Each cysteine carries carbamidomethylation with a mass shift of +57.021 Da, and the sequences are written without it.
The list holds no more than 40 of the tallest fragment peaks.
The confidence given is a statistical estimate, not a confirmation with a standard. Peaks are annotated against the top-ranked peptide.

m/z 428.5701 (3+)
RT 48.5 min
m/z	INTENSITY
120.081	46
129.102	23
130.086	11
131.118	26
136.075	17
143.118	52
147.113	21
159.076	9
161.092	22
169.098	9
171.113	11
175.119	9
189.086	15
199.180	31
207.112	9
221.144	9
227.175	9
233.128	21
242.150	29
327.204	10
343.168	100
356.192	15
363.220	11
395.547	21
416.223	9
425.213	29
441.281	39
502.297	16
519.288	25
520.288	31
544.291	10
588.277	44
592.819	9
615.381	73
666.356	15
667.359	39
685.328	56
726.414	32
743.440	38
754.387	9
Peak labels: 147.113 y1 +K, 544.291 y10^2, 592.819 y11^2 +P, 395.547 y11^3, 129.102 y1-18, 130.086 y1-17, 120.081 imm. F
Top candidate: VPATIN[-17.0265]GKFPEK, 0.30

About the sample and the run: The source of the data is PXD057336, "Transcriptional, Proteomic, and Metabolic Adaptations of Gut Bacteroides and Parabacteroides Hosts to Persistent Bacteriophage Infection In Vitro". The peptides come from proteins digested with trypsin. Acquisition details: instrument Orbitrap Exploris 480, fragmentation HCD.